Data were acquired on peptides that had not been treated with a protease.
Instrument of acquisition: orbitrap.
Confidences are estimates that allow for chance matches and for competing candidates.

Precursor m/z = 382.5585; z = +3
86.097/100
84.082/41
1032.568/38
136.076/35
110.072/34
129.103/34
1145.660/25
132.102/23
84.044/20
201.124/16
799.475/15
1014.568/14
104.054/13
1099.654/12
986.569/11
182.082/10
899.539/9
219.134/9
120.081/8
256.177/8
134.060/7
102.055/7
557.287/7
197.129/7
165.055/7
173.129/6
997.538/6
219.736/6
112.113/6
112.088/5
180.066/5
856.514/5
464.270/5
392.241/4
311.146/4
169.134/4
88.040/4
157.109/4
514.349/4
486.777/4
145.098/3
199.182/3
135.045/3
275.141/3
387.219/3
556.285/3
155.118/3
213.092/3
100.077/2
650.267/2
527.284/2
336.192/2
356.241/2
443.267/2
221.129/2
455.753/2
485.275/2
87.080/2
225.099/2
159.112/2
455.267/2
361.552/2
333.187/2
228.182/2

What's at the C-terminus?
Leucine or isoleucine, symbol L/I.

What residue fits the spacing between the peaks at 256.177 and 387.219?
The match is methionine (M): gap 131.042, residue mass 131.040.

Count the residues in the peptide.
Residue count: 9.

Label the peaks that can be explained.
132.102 y1, 219.134 y2, 256.177 b2, 387.219 b3, 336.192 b5^2, 799.475 b6, 464.270 b7^2, 1014.568 b8, 201.124 y2-18, 455.267 b7-18^2, 455.753 b7-17^2, 997.538 b8-17, 228.182 a2, 986.569 a8, 1145.660 p, 84.044 immonium Q-17, 84.082 immonium K-17, 86.097 immonium L/I, 104.054 immonium M, 112.088 immonium R-17

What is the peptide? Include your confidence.
RVMQRKQSL
Match confidence: 99%

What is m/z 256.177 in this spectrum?
Identity of m/z 256.177: b2 - the first 2 residues (RV), charge 1+.

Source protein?
Rho GTPase-activating protein 7 (DLC1, Q96QB1), residues 1247 to 1255.

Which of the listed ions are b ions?
b2, b3, b5, b6, b7 and b8.

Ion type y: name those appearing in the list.
y1 and y2.